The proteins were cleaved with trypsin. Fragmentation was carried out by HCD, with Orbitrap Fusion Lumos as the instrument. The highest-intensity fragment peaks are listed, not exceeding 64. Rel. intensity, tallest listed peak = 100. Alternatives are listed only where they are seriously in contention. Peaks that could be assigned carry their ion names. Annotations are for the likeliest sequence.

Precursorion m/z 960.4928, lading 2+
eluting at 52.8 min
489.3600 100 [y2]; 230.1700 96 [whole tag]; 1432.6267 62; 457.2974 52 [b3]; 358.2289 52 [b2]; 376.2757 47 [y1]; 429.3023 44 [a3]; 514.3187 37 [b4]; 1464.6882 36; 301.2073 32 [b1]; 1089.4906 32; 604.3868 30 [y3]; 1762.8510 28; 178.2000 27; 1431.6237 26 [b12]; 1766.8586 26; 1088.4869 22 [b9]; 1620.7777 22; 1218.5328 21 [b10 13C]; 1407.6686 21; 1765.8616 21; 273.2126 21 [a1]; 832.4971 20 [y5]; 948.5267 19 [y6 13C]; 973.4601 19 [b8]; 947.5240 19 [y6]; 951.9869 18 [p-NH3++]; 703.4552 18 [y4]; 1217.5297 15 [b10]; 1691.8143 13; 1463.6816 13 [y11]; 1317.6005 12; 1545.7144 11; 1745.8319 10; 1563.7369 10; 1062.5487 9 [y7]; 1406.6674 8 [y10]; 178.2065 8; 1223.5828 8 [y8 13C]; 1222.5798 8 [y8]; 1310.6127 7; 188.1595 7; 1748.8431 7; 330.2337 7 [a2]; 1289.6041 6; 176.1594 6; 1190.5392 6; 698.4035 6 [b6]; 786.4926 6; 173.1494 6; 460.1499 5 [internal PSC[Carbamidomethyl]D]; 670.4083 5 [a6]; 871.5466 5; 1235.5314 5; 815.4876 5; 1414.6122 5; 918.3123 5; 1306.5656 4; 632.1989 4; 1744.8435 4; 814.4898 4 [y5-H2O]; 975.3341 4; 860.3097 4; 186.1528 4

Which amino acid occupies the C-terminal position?
Lysine (K).

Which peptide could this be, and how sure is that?
- [TMT6plex]-AGVGPSC[Carbamidomethyl]DDEVDLK[TMT6plex]	99%

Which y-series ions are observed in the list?
y1, y2, y3, y4, y5, y6, y7, y8, y10 and y11.

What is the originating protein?
Alpha-ketoglutarate-dependent dioxygenase FTO (Fto, Q8BGW1), residues 178 to 191.

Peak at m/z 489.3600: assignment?
The signal at m/z 489.3600 is annotated y2: the last 2 residues (LK), charge 1+.